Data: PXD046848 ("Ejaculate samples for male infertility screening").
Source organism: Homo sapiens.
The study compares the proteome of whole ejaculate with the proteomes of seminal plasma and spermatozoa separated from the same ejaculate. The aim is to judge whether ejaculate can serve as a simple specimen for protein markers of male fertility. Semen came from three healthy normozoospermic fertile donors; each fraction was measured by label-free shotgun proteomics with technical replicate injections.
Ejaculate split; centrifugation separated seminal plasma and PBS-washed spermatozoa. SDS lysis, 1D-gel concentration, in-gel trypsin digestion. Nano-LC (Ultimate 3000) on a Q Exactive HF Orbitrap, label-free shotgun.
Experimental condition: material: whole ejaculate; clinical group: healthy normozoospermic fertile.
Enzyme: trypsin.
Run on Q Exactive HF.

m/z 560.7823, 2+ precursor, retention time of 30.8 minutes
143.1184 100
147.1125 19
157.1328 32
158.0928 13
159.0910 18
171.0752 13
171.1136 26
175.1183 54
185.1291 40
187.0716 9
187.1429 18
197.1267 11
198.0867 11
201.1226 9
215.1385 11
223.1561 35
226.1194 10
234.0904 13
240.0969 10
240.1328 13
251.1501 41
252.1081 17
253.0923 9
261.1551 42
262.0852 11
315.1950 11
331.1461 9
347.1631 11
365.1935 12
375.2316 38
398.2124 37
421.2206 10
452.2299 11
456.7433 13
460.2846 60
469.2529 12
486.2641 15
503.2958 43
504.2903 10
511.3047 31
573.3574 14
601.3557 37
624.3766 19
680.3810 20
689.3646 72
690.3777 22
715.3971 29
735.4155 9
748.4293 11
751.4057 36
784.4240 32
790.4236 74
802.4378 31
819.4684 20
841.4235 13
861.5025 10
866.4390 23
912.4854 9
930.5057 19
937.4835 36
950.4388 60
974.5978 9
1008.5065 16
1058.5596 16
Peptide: GLC(cam)TWQSLR 0.99
Precursor error: +0.5 ppm
Bond coverage: 6 of 8
Taxon: Homo sapiens
Cleavage: one end was not made by the enzyme
Stretches of unproven order: G1-L2, S7-L8
Ions assigned:
175.1183: y1
375.2316: y3
503.2958: y4
689.3646: y5
790.4236: y6
950.4388: y7
171.1136: b2
331.1461: b3
158.0928: y1-NH3
486.2641: y4-NH3
143.1184: a2
159.0910: immonium W